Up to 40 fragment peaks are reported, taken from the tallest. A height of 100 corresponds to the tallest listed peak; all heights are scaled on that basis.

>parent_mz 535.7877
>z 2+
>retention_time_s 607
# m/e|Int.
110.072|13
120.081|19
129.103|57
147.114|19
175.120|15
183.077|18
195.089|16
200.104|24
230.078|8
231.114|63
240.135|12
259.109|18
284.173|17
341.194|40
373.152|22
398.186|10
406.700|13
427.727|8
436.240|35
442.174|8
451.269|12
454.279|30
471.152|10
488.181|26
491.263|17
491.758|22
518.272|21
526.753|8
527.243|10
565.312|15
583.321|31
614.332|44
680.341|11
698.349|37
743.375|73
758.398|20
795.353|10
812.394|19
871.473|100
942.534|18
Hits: {"AQKEYYLR": 0.99}
Elemental formula: C49H75N13O14
Theoretical neutral mass: 1069.5556 Da
Error: +4.9 ppm
Cleavages seen: 5 of 7
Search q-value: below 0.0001
Species: Acididesulfobacillus acetoxydans
Order taken from the database: A1-Q2, Y6-L7
Fragment matches:
  175.120 y_1
  183.077 b_2-NH3
  200.104 b_2
  427.727 y_6-NH3++
  436.240 y_6++
  451.269 y_3
  491.263 y_7-H2O++
  491.758 y_7-NH3++
  614.332 y_4
  743.375 y_5
  871.473 y_6

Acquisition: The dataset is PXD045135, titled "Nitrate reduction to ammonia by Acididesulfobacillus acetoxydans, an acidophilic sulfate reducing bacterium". This one is from Acididesulfobacillus acetoxydans. Sample details: strain: DSM 29876; material: cells; medium: anoxic basal medium with glycerol and yeast extract; time: mid-exponential phase; treatment: nitrate as electron acceptor (20 mM nitrate). The enzyme used for digestion was trypsin. Which instrument and fragmentation? Orbitrap Exploris 480 and HCD.